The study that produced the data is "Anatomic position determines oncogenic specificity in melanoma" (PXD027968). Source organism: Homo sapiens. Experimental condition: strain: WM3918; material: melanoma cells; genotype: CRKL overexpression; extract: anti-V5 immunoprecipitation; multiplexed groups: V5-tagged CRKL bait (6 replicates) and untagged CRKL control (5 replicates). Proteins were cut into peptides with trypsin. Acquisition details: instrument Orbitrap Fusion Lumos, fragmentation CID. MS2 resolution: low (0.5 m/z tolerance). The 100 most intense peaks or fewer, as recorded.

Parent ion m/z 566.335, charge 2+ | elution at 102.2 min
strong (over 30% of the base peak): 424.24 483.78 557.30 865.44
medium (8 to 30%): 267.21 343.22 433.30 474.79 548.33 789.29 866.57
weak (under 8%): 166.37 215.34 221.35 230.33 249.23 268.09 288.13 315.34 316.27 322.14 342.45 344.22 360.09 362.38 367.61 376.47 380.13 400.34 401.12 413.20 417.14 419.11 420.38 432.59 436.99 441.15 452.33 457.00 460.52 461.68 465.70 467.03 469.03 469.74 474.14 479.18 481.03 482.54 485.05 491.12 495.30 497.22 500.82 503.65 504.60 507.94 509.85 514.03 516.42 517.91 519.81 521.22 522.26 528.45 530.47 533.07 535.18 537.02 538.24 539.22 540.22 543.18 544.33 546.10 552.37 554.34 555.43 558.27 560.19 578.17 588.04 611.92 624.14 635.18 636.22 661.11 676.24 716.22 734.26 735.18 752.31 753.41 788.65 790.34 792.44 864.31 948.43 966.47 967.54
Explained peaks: {"267.21": "y2", "343.22": "b1", "554.34": "b4", "557.30": "parent-H2O 2+", "734.26": "b6-H2O", "735.18": "b6-H2O 13C", "752.31": "b6", "753.41": "b6 13C", "789.29": "y8", "790.34": "y8 13C", "865.44": "b7", "866.57": "b7 13C"}
Interpretation: [+229.1629]-LPGGPTLTF (high)
Modified residues: a TMT 6/10/11-plex tag on the N-terminus; Explained intensity: 40%; Bonds covered: 4 of 8; From protein: Suppressor of SWI4 1 homolog (PPAN, Q9NQ55); Protein's organism: Homo sapiens; Measured neutral mass: 1130.655 Da